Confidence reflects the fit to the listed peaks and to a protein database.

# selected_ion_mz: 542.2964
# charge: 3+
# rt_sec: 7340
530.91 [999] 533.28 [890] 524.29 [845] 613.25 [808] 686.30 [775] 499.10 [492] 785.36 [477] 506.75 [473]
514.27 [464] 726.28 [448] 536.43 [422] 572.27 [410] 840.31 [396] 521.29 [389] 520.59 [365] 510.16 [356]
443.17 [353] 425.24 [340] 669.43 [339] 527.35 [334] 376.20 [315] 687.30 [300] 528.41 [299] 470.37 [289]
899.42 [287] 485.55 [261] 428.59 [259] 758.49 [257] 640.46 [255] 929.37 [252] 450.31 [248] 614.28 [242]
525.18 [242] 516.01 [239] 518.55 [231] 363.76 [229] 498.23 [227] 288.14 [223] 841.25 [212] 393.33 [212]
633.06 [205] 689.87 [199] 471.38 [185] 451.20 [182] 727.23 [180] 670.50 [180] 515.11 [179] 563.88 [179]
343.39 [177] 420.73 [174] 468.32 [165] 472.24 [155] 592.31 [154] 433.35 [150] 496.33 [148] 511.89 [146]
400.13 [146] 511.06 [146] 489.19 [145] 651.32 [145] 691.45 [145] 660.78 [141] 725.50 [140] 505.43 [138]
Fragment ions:
ion	m/z
y2	288.14
y3	425.24
y4	572.27
y5	686.30
y6	785.36
y6^2	393.33
y7	899.42
y7^2	450.31
y8^2	506.75
y9^2	563.88
y9^3	376.20
b3	499.10
b4	613.25
b6	840.31
b6^2	420.73
b7^2	470.37
b8^2	527.35
b10^2	669.43
b5 or b11^2	726.28
precursor-18^3	536.43
b4+i	614.28
y5+i	687.30
b6+i	841.25
Interpretation: (tmt)-PGDNLNVNFHLR [99%]
Modified residues: a TMT 6/10/11-plex tag on the N-terminus
Formula: C69[13C]4H114N21[15N]O20
Theoretical neutral mass: 1623.8684 Da
Precursor error: -0.7 ppm
Matched intensity: 43%
Backbone bonds with an ion: 8 of 11
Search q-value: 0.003
Organism: Mus musculus
Stretches of unproven order: P1-D3, L11-R12

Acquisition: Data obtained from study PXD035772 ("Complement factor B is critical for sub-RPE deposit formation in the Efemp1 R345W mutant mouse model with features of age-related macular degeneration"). Origin (species): Mus musculus. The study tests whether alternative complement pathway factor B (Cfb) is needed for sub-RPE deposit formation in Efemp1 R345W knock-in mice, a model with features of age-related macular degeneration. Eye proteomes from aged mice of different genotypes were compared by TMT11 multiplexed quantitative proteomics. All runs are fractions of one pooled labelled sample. Enzyme used for proteolysis: trypsin. The peptide ions were fragmented by CID; the mass spectrometer was Orbitrap Fusion Lumos. MS2 resolution: low (0.5 m/z tolerance).